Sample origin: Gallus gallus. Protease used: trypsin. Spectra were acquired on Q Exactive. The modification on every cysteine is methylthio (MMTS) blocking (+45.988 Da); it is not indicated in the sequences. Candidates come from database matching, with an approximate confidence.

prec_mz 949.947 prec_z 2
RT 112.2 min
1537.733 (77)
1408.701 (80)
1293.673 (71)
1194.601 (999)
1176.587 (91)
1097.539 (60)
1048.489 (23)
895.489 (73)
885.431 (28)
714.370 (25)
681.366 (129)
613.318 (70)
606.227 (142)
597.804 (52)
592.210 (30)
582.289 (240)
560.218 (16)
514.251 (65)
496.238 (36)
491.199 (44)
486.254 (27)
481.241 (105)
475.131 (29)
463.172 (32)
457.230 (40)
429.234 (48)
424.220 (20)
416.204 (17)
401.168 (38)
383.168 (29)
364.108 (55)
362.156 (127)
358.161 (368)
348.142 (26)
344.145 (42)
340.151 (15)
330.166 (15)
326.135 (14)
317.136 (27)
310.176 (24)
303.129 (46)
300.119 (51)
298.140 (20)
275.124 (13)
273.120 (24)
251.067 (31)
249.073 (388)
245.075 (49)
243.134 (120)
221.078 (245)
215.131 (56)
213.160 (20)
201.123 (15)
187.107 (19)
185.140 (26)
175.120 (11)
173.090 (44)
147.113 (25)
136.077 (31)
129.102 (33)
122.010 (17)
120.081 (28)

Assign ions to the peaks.
147.113 y1, 310.176 y2, 424.220 y3, 481.241 y4, 582.289 y5, 895.489 y8, 1097.539 y10, 1194.601 y11, 597.804 y11^2, 1293.673 y12, 1408.701 y13, 1537.733 y14, 249.073 b2, 362.156 b3, 491.199 b4, 606.227 b5, 129.102 y1-18, 1176.587 y11-18, 344.145 b3-18, 122.010 a1, 221.078 a2, 201.123 VT internal, 213.160 VI internal, 243.134 IE internal, 245.075 ED internal, 273.120 TGN internal, 300.119 PSD internal, 330.166 DTL internal, 340.151 IED-18 internal, 358.161 IED internal, 401.168 PSDT internal, 429.234 DTLV internal, 457.230 VIED internal, 514.251 PSDTL internal, 613.318 PSDTLV internal, 136.077 Y immonium

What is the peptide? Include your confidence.
1. CVIEDVPSDTLVTGNYK (confidence 99%)